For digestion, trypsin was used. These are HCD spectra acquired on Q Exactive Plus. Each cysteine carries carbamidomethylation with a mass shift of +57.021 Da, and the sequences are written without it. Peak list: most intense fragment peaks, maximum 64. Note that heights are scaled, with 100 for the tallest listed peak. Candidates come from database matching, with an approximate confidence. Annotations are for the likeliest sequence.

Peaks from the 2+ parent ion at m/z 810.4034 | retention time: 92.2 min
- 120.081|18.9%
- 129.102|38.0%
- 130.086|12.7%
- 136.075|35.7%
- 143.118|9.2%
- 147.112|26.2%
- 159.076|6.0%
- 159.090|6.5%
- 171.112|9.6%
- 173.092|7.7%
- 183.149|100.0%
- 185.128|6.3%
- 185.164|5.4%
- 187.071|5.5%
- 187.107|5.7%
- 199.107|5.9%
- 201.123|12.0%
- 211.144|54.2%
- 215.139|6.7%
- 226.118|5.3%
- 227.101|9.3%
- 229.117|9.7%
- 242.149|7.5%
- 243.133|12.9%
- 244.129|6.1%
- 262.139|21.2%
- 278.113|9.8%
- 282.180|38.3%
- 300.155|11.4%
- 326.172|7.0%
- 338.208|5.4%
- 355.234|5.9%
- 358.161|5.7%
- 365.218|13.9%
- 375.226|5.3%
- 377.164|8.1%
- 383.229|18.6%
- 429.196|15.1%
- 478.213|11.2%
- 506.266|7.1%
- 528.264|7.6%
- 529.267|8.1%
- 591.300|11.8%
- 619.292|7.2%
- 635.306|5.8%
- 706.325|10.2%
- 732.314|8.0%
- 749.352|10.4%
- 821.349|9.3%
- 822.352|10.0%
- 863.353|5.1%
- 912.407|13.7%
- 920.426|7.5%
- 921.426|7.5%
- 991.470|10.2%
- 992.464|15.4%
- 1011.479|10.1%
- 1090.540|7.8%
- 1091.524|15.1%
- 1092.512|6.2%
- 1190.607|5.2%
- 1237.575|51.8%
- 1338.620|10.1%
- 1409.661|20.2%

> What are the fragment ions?
129.102 is y1-H2O; 130.086 is y1-NH3; 136.075 is imm. Y; 147.112 is y1; 171.112 is int(TP-CO); 173.092 is int(AT); 183.149 is a2; 185.128 is int(IA); 199.107 is int(TP); 201.123 is int(EV-CO); 211.144 is b2; 227.101 is int(PE); 229.117 is int(EV); 244.129 is y2-H2O; 262.139 is y2; 278.113 is int(YN); 282.180 is b3; 326.172 is int(PEV); 355.234 is a4; 365.218 is b4-H2O; 375.226 is y3; 383.229 is b4; 506.266 is y4; 619.292 is y10²⁺; 635.306 is y5; 732.314 is int(PEVYNE); 749.352 is y6; 912.407 is y7; 1011.479 is y8; 1237.575 is y10; 1338.620 is y11; 1409.661 is y12

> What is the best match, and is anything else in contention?
PIATPEVYNEMLDK
Confidence: 99%
Other candidates: none

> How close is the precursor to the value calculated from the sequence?
Against the calculated m/z of 810.4029, the error is +0.6 ppm.

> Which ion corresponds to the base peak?
mz=183.149; ion=a2; description=the first 2 residues (PI), charge 1+, minus CO